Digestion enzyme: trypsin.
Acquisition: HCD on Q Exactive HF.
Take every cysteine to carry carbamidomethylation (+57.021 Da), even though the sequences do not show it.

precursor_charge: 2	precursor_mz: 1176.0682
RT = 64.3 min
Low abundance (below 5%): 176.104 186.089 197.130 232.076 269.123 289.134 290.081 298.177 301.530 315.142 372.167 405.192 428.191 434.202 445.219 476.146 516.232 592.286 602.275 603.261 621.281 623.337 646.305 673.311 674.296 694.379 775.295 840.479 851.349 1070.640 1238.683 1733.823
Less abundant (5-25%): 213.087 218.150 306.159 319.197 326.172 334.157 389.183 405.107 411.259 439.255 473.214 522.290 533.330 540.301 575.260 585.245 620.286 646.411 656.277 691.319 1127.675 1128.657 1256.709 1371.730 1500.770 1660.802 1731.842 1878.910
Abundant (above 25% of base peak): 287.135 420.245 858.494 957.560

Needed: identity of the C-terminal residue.
K, that is, lysine.

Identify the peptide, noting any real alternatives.
TGQWFACEDEGIVPDLITTAK (prob. 99%)

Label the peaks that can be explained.
internal-VP	197.130
internal-PD	213.087
y2	218.150
internal-AC	232.076
b3-H2O	269.123
b3	287.135
internal-CE	290.081
internal-WF-CO	306.159
internal-QW	315.142
y3	319.197
internal-PDL	326.172
internal-WF	334.157
internal-GQW	372.167
internal-CED	405.107
internal-WFA	405.192
y4	420.245
internal-PDLI	439.255
a4	445.219
b4	473.214
internal-ACED	476.146
y5	533.330
internal-PDLIT	540.301
a5	592.286
b5-H2O	602.275
b5-NH3	603.261
b5	620.286
y6	646.411
b6-H2O	673.311
b6-NH3	674.296
b6	691.319
y8-H2O	840.479
b7	851.349
y8	858.494
y9	957.560
y10	1070.640
y11	1127.675
y12-H2O	1238.683
y12	1256.709
y13	1371.730
y14	1500.770
y15	1660.802
y16	1731.842
y17	1878.910

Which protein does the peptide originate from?
(S)-3-amino-2-methylpropionate transaminase (gabT, A0ABY6ICI4), residues 268 to 288.

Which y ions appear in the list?
y2, y3, y4, y5, y6, y8, y9, y10, y11, y12, y13, y14, y15, y16 and y17.

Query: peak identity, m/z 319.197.
The signal at m/z 319.197 is annotated y3: the last 3 residues (TAK), charge 1+.

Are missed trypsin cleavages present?
No, none.